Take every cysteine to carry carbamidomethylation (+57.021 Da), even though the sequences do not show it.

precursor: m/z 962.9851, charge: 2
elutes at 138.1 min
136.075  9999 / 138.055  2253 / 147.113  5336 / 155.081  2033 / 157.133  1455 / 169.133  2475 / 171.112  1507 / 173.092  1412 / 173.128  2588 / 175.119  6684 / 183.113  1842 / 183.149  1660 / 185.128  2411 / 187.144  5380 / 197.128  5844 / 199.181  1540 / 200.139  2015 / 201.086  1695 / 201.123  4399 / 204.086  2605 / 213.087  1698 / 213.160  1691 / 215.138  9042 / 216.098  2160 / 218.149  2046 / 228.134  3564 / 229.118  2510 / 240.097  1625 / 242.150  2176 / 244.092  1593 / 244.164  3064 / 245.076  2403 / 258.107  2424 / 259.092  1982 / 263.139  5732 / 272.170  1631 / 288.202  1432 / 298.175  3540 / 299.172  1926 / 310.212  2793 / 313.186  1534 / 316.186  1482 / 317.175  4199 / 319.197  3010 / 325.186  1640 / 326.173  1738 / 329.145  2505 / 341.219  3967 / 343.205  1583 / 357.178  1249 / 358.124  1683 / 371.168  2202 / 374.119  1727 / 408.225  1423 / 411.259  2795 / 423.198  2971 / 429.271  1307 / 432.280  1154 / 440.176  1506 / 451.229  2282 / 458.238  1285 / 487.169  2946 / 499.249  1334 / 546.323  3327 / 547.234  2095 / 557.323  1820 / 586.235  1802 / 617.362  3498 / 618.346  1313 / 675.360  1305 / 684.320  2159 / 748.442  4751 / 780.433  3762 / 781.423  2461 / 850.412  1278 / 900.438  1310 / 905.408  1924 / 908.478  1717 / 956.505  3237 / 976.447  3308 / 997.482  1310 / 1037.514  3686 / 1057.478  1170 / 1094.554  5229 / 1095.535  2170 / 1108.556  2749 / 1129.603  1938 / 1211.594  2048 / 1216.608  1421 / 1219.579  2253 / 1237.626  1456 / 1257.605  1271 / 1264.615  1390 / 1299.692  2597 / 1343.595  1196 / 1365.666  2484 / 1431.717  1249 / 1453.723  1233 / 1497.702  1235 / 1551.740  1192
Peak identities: y_1 147.113, y_2 218.149, y_3 319.197, y_4 432.280, y_5 546.323, y_6 617.362, y_7 780.433, y_8 908.478, y_9 1037.514, y_10 1108.556, y_12 1365.666, b_2 215.138, b_4 429.271, y_2-18 200.139, y_2-17 201.123, y_11-17 1219.579, b_2-18 197.128, b_3-18 310.212, b_4-18 411.259, a_2 187.144, int TIT-18 298.175, int ANL 299.172, int TIT 316.186, int EQA 329.145, imm(Y) 136.075
What it could be:
* LTITMEQAEQYANLTAK, 99%
Modifications: none
Elemental formula: C83H137N21O29S
Precursor mass error: -2.9 ppm
Intensity explained: 35%
Backbone bonds with an ion: 13 of 16
Protein: Putative vmac (G4VQT3)
Residues: 113-129
Neutral mass: 1923.956 Da
Stretches of unproven order: L1-T2, I3-T4, E6-Q7

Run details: The material is from Schistosoma mansoni. Conditions of this sample: material: male head; time: adult, 45 days after mouse infection; sex: male. Cleavage enzyme: trypsin.